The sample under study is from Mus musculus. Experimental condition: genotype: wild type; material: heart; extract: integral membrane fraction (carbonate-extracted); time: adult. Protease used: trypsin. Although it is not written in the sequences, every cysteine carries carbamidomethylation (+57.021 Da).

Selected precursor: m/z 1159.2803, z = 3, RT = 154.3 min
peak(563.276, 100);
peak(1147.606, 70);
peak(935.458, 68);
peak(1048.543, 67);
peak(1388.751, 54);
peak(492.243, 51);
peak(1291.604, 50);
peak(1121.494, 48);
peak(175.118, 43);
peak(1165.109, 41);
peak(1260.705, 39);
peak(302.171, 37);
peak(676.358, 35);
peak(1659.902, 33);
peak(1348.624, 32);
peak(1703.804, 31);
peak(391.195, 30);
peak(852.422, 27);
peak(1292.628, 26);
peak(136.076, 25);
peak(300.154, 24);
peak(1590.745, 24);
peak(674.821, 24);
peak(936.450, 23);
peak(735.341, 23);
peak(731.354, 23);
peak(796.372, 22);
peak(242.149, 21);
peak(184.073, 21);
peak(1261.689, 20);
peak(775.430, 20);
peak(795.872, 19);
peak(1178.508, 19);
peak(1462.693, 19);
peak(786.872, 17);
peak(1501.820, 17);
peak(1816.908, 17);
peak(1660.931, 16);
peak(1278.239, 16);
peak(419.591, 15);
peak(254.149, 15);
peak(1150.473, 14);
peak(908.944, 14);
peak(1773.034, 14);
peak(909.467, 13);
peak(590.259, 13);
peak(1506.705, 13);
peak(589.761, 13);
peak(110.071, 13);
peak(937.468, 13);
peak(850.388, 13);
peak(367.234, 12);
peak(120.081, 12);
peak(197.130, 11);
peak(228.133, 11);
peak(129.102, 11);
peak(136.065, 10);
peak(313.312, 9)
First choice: not identified